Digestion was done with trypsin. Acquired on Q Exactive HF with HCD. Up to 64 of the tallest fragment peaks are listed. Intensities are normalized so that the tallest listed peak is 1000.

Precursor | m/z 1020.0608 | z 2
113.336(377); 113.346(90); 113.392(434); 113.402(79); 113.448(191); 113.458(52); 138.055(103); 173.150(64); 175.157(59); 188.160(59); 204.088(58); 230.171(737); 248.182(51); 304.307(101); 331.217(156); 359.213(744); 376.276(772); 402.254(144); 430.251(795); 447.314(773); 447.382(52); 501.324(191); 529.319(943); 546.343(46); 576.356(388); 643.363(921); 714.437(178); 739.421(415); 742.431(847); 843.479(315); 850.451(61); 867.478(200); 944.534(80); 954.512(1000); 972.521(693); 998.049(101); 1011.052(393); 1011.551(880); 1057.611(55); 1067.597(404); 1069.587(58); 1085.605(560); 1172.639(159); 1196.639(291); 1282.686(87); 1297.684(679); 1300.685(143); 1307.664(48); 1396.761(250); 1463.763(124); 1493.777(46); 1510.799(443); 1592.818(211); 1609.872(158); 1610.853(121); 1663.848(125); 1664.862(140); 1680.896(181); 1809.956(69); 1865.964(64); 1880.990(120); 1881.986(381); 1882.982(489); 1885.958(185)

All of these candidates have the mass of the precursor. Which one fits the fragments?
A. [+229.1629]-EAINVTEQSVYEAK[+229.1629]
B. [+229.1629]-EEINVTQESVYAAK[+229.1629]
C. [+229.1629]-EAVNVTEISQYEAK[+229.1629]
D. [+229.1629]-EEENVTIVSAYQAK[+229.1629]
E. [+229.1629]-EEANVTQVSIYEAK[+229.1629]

[+229.1629]-EAVNVTEISQYEAK[+229.1629], option C.

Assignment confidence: 0.99
Fragment ions: [(230.171, "whole tag"), (331.217, "a1+"), (359.213, "b1+"), (376.276, "y1+"), (402.254, "a2+"), (430.251, "b2+"), (447.314, "y2+"), (501.324, "a3+"), (529.319, "b3+"), (576.356, "y3+"), (643.363, "b4+"), (714.437, "a5+"), (739.421, "y4+"), (742.431, "b5+"), (843.479, "b6+"), (850.451, "y5-NH3+"), (867.478, "y5+"), (944.534, "a7+"), (954.512, "y6+"), (972.521, "b7+"), (1011.052, "parent-H2O++"), (1011.551, "parent-NH3++"), (1057.611, "a8+"), (1067.597, "y7+"), (1085.605, "b8+"), (1172.639, "b9+"), (1196.639, "y8+"), (1282.686, "b10-H2O+"), (1297.684, "y9+"), (1396.761, "y10+"), (1463.763, "b11+"), (1493.777, "y11-NH3+"), (1510.799, "y11+"), (1592.818, "b12+"), (1609.872, "y12+"), (1663.848, "b13+"), (1664.862, "b13+ isotope"), (1680.896, "y13+")]